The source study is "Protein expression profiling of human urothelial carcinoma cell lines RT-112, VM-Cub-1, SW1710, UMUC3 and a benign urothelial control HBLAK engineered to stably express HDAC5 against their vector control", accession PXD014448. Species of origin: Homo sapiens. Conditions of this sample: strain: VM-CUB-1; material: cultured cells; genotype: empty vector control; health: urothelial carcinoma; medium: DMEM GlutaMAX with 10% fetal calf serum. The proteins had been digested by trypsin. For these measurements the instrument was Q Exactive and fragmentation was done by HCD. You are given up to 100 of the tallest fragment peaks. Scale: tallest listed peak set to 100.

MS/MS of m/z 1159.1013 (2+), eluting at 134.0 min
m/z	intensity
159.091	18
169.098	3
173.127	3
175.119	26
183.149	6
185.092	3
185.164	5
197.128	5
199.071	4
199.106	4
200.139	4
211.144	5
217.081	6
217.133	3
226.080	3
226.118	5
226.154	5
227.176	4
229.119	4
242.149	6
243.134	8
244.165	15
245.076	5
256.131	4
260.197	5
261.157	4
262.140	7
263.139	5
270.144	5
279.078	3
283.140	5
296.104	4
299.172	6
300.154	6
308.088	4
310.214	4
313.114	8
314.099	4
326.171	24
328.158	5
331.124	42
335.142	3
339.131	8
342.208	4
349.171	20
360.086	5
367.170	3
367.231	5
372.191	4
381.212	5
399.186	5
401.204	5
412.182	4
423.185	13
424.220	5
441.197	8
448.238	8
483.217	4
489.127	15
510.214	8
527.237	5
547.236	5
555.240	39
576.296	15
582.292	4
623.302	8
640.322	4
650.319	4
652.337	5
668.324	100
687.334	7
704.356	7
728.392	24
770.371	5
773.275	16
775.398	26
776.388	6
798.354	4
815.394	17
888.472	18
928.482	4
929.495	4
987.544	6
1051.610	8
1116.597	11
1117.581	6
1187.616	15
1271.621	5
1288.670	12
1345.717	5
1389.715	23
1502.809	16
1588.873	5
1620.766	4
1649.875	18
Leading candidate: [Gln->pyro-Glu]-QITDNIFLTTAEVIAQQVSDK (very high, 99%)
Theoretical neutral mass: 2316.1849 Da; Intensity explained: 57%; Bond coverage: 17 of 20; From protein: NADP-dependent malic enzyme (ME1, P48163); Taxon: Homo sapiens; Neutral mass: 2316.188 Da
What each peak is: 197.128 = a2, 199.071 = int(TD-H2O), 217.081 = int(TD), 229.119 = int(EV), 261.157 = int(IF), 262.140 = y2, 300.154 = int(AEV), 313.114 = int(TDN-H2O), 326.171 = b3, 331.124 = int(TDN), 349.171 = y3, 401.204 = int(TAEV), 423.185 = b4-H2O, 441.197 = b4, 448.238 = y4, 555.240 = b5, 576.296 = y5, 650.319 = b6-H2O, 668.324 = b6, 687.334 = y6-NH3, 704.356 = y6, 775.398 = y7, 798.354 = b7-NH3, 815.394 = b7, 888.472 = y8, 928.482 = b8, 987.544 = y9, 1116.597 = y10, 1187.616 = y11, 1288.670 = y12, 1389.715 = y13, 1502.809 = y14, 1649.875 = y15